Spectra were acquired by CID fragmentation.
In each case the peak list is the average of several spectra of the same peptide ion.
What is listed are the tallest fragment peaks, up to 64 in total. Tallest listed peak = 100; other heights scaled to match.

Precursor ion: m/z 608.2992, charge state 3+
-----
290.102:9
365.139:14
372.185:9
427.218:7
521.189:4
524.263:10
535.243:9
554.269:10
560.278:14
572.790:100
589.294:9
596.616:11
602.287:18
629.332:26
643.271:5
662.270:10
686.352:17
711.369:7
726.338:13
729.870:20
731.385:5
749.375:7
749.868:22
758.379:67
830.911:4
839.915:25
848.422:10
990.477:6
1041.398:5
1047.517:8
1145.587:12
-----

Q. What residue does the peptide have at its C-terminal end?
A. It is histidine (H).

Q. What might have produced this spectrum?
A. GSYGSNLPAQHNAVLTGH
Est. probability: 99%

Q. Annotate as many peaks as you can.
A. 365.14 = b4 | 372.19 = GSNL internal | 427.22 = y4 | 524.26 = y10^2+ | 560.28 = y16^3+ | 572.79 = y11^2+ | 602.29 = parent-H2O^3+ | 629.33 = y12^2+ | 662.27 = b7-NH3 | 686.35 = y13^2+ | 711.37 = y7 | 729.87 = y14^2+ | 749.38 = y15-H2O^2+ | 749.87 = y15-NH3^2+ | 758.38 = y15^2+ | 830.91 = y16-H2O^2+ | 839.92 = y16^2+ | 848.42 = y8 | 1047.52 = y10